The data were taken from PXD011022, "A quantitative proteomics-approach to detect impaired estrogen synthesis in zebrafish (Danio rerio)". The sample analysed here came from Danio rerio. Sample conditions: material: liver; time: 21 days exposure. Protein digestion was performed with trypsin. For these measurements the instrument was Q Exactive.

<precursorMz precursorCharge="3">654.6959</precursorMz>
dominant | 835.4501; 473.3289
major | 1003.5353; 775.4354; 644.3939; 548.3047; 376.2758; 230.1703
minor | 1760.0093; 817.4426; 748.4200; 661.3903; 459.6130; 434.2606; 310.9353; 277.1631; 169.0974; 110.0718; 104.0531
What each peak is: 104.0531 Imm-M | 169.0974 int. PA | 230.1703 whole tag | 376.2758 y1 | 434.2606 b2 | 473.3289 y2 | 548.3047 b3 | 644.3939 y4 | 661.3903 b4 | 748.4200 b5 | 775.4354 y5 | 817.4426 b6-H2O | 835.4501 b6 | 1003.5353 b8
Possible peptides:
1. [TMT6plex]-FGNLSSPAAIMGNPK[TMT6plex] [confident, 99%]
Chemical formula: C82[13C]8H146N20[15N]2O24S
Calculated mass: 1961.0810 Da
Mass error: -7.7 ppm
Explained intensity: 88%
Bond coverage: 10 of 14
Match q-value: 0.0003
Observed mass: 1961.066 Da
Cleavage: one end was not made by the enzyme